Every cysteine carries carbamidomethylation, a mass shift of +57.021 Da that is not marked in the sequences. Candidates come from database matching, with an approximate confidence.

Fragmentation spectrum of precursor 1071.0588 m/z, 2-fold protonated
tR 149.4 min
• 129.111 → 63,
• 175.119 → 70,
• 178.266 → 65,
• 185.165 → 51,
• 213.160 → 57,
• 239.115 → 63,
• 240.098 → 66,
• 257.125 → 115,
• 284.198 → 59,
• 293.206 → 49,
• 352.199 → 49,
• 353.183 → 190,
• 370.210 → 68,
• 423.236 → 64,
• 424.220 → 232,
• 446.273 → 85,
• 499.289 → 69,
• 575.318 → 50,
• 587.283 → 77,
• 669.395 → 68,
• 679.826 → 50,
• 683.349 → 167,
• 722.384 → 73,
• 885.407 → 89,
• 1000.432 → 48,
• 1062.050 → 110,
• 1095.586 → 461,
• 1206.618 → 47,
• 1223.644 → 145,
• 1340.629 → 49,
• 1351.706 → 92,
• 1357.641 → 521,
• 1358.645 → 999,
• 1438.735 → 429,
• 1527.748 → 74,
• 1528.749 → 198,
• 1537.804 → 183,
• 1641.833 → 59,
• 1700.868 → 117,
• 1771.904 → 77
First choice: QQLAYVSQQPYLFEGTIR (high, 99%)
Chemical formula: C98H149N25O29
Explained intensity: 51%
Protein: Probable multidrug ABC transporter, ATP binding protein (RHE_CH00171, Q2KDU0)
Species: Rhizobium etli
Order taken from the database: P10-L12, G15-I17
Peak annotations: 175.119 is y1, 239.115 is b2-18, 240.098 is b2-17, 257.125 is b2, 352.199 is b3-18, 353.183 is b3-17, 370.210 is b3, 423.236 is b4-18, 424.220 is b4-17, 446.273 is y4, 575.318 is y5, 587.283 is b5-17, 722.384 is y6, 1062.050 is parent-18(2+), 1095.586 is y9, 1206.618 is y10-17, 1223.644 is y10, 1351.706 is y11, 1438.735 is y12, 1537.804 is y13, 1700.868 is y14, 1771.904 is y15
Likely interfering peptide: IVASQLGIPFIDSDHEIER/2 at m/z 1070.06, with 213.160 is b2, 284.198 is b3, 499.289 is b5, 669.395 is b7, 683.349 is y5, 885.407 is y7, 1000.432 is y8, 1357.641 is y11, 1527.748 is y13

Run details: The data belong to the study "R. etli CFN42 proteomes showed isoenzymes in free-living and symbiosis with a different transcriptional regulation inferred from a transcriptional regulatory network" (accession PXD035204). Sample species: Rhizobium etli CFN 42. Experimental condition: strain: CFN42; material: free-living cells; setting: free-living culture; time: 6 h growth; medium: minimal medium with ammonium chloride and succinate. Proteolysis: trypsin. Acquisition: HCD on LTQ.